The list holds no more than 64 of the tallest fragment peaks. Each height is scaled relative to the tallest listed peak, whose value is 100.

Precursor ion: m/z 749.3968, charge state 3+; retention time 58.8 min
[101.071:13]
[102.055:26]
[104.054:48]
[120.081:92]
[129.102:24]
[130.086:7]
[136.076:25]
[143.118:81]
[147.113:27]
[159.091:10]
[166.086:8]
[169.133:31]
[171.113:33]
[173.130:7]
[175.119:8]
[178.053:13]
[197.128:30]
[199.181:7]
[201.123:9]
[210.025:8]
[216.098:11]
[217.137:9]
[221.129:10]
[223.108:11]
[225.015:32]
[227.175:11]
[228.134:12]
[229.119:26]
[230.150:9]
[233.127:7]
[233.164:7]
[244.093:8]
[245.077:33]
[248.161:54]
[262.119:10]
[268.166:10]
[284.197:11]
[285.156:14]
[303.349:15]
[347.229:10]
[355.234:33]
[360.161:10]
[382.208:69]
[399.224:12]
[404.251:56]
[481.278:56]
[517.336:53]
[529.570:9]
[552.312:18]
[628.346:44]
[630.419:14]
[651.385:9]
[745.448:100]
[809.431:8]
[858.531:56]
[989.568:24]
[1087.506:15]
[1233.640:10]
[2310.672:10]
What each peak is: 147.11 = y1 +K; 248.16 = y2 +T; 347.23 = y3 +V; 404.25 = y4 +G; 517.34 = y5 +I; 630.42 = y6 +I; 745.45 = y7 +D; 858.53 = y8 +I; 989.57 = y9 +M; 1233.64 = y11 +DE; 171.11 = b2 +AV; 268.17 = b3 +P; 552.31 = b6 +VGQ; 651.39 = b7 +V; 129.10 = y1-H2O; 130.09 = y1-NH3; 230.15 = y2-H2O; 143.12 = a2; 169.13 = internal VP-CO; 173.13 = internal VT-CO; 197.13 = internal VP; 199.18 = internal II-CO; 201.12 = internal VT; 216.10 = internal SQ; 227.18 = internal II; 228.13 = internal QV; 229.12 = internal ID; 244.09 = internal QD; 245.08 = internal DE; 284.20 = internal IIG; 285.16 = internal VGQ; 360.16 = internal MID; 382.21 = internal PVGQ; 399.22 = internal DIIG; 481.28 = internal PVGQV; 628.35 = internal PVGQVF; 101.07 = Q immonium; 102.06 = E immonium; 104.05 = M immonium; 120.08 = F immonium
Matches:
1. AVPVGQVFSQDEMIDIIGVTK, probability 99%
Monoisotopic mass: 2245.1664 Da
Explained intensity: 83%
Bond coverage: 14 of 20
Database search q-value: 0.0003
Measured neutral mass: 2245.169 Da

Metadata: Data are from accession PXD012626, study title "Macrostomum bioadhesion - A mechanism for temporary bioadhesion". The sample was sourced from Macrostomum lignano. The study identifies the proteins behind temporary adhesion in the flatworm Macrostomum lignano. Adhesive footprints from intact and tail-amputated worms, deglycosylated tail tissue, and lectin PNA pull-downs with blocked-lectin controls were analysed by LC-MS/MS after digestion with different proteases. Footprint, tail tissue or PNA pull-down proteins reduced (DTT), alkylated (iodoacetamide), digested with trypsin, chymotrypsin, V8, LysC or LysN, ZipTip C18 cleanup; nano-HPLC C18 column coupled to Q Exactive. Conditions of this sample: strain: DV1; material: tail tissue; extract: deglycosylated. Digested with trypsin. Instrument = Q Exactive; fragmentation = HCD.